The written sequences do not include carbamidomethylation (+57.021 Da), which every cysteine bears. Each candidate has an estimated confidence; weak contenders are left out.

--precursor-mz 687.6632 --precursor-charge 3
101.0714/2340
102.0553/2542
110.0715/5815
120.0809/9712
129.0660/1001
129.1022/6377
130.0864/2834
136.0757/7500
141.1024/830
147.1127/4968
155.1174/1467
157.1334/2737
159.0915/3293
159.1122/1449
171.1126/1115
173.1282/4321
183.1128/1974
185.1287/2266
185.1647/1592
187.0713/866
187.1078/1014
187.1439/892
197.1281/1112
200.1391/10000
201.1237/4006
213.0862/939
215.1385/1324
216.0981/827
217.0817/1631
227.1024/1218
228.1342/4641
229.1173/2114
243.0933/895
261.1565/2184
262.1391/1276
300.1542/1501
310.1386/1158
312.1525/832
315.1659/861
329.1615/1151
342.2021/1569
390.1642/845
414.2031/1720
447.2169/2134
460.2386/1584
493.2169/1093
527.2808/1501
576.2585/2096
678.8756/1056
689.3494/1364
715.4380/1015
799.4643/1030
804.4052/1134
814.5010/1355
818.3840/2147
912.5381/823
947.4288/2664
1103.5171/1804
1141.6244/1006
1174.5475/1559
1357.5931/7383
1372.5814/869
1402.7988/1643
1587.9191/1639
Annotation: {"a(2)": 200.1391, "y(1)-H2O": 129.1022, "y(1)": 147.1127, "b(2)": 228.1342, "y(1)-NH3": 130.0864, "y(8)": 947.4288, "immonium E": 102.0553, "immonium Q": 101.0714, "y(2)": 261.1565, "y(7)": 818.3840, "y(4)": 447.2169, "y(5)": 576.2585, "y(10)": 1103.5171, "b(4)": 414.2031, "y(11)": 1174.5475, "internal IAD": 300.1542, "b(5)": 527.2808, "y(6)": 689.3494}
Suggested sequence: NIADLMTQAGVEEIEGENK
Estimated confidence: confident
Modifications: none
Formula: C85H141N23O34S
Calculated mass: 2059.9732 Da
Mass error: -2.6 ppm
Matched intensity: 37%
Bond coverage: 12 of 18
Protein's organism: Danio rerio
Measured neutral mass: 2059.968 Da

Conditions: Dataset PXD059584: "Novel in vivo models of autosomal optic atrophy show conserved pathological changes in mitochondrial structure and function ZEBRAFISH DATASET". Species of origin: Danio rerio. 25 larval heads lysed in LYSE buffer with beads and sonication; iST kit (PreOmics) digestion; C18 nano-LC (Ultimate 3000 RSLCnano) on Q Exactive, HCD; MaxQuant label-free quantification. Sample conditions: material: larval heads. Enzyme: trypsin. Source instrument: Q Exactive. Fragment peaks have been charge-reduced to 1+ wherever their charge could be determined.